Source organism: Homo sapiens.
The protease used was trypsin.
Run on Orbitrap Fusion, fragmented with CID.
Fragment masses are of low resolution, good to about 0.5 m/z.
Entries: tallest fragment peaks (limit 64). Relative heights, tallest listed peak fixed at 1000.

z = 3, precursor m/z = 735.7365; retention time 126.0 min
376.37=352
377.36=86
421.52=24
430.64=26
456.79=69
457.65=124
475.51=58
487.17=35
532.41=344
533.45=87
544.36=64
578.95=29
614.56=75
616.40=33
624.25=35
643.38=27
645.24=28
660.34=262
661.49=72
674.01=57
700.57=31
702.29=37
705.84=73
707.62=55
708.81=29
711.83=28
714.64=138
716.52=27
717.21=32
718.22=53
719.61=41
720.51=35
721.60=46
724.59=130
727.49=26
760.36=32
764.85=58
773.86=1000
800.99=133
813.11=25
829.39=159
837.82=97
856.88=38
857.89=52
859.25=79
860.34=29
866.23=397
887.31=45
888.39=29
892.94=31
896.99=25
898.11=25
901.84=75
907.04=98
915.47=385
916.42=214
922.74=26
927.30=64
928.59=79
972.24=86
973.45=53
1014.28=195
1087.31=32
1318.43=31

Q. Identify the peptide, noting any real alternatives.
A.
  [+229.1629]-ADLSGSVLDC[+57.0215]ANLQGVK[+229.1629]: 99%

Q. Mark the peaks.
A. 376.37 y1 | 377.36 y1 isotope | 475.51 y2 | 532.41 y3 | 533.45 y3 isotope | 544.36 b9^2+ | 616.40 b4 | 624.25 b10^2+ | 643.38 y4-17 | 660.34 y4 | 661.49 y4 isotope | 674.01 y10^2+ | 714.64 y11-18^2+ | 760.36 b6 | 773.86 b13^2+ | 837.82 b14^2+ | 866.23 b15^2+ | 915.47 b16^2+